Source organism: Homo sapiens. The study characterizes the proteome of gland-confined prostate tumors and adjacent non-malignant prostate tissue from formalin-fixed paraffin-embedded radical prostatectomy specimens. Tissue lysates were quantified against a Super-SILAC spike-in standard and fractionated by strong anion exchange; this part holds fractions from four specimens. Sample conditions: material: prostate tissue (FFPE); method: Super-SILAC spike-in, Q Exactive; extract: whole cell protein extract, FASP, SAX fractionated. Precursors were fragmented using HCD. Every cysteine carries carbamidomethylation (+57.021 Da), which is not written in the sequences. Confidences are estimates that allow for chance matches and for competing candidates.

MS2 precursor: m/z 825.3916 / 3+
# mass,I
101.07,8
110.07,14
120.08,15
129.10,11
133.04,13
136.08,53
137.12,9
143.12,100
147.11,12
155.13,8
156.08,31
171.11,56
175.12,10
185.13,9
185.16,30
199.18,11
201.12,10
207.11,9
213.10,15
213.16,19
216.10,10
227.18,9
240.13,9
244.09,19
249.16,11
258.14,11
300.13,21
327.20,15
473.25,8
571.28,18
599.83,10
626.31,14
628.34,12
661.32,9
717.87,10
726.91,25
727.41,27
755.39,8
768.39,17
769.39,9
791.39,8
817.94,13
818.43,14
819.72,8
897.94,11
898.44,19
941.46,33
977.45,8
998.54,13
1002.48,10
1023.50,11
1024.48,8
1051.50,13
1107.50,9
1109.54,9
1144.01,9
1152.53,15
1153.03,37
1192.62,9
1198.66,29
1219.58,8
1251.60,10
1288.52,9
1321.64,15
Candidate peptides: {"AVSDGYSCVTLGGDHSLAIGTISGH": 0.99}
Mods: only the fixed ones
Mass error: -0.6 ppm
Backbone bonds with an ion: 15 of 24
Source protein: Arginase-2, mitochondrial (ARG2, P78540)
Organism: Homo sapiens
Residues whose order the peaks leave open: A1-V2, G5-Y6, G12-L17, A18-I19, G20-T21
Assigned peaks: y1 +H (156.08), y2 +G (213.10), y3 +S (300.13), y4++ +I (207.11), y6 +GT (571.28), y8 +AI (755.39), y14 (1321.64), y14++ (661.32), y15++ +L (717.87), y16++ +T (768.39), y17++ +V (817.94), y18++ +C (897.94), y19++ +S (941.46), y21++ +GY (1051.50), y23++ +SD (1152.53), b2 +AV (171.11), b3 +S (258.14), b3-H2O (240.13), a2 (143.12), p-NH3+++ (819.72), internal LA (185.13), internal VT (201.12), imm(H) (110.07), imm(C(cam)) (133.04), imm(Y) (136.08), y23++ isotope (1153.03)